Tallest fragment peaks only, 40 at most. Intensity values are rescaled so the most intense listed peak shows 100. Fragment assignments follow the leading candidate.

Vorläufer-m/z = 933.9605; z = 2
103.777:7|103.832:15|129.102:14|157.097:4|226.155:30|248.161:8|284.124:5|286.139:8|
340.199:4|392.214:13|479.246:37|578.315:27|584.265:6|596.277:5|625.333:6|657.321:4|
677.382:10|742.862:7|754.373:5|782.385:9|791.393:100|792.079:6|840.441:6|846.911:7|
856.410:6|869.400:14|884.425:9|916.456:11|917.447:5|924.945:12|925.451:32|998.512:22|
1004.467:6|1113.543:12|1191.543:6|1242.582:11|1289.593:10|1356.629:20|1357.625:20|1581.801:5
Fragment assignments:
mz,ion
248.161,y2+ +TK
392.214,y4+ +GS
479.246,y5+ +S
578.315,y6+ +V
677.382,y7+ +V
840.441,y8+ +Y
998.512,y10+ +GT
1113.543,y11+ +D
1242.582,y12+ +E
1356.629,y13+ +N
742.862,y14++ +K
791.393,y15++ +P
884.425,y17++ +GE
157.097,b2+ +VG
286.139,b3+ +E
625.333,b6+ +PKN
754.373,b7+ +E
869.400,b8+ +D
1289.593,b12+
782.385,y15-H2O++
846.911,y16-H2O++
129.102,a2+
924.945,precursor-H2O++
925.451,precursor-NH3++
226.155,int PK
284.124,int GEP
340.199,int PKN
584.265,int PKNED
1357.625,y13+ isotope
Peptide: VGEPKNEDGTYVVSGSTK
Estimated confidence: confident, 99%
Other possibilities: none close
Elemental formula: C79H127N21O31
Error: +3.1 ppm
Matched intensity: 86%
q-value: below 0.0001
From protein: Peptidase M28 (Celly_3141, F0RE03)
Protein positions: 165-182
Species: Cellulophaga lytica

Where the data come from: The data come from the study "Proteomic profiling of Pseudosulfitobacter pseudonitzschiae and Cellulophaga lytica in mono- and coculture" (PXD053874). Organisms in this study: Cellulophaga lytica and Pseudosulfitobacter pseudonitzschiae. Sample conditions: material: cells from agar colonies; medium: RMAR agar (1.2% agar). enzyme=trypsin. Recorded with HCD fragmentation (instrument: Orbitrap Exploris 480).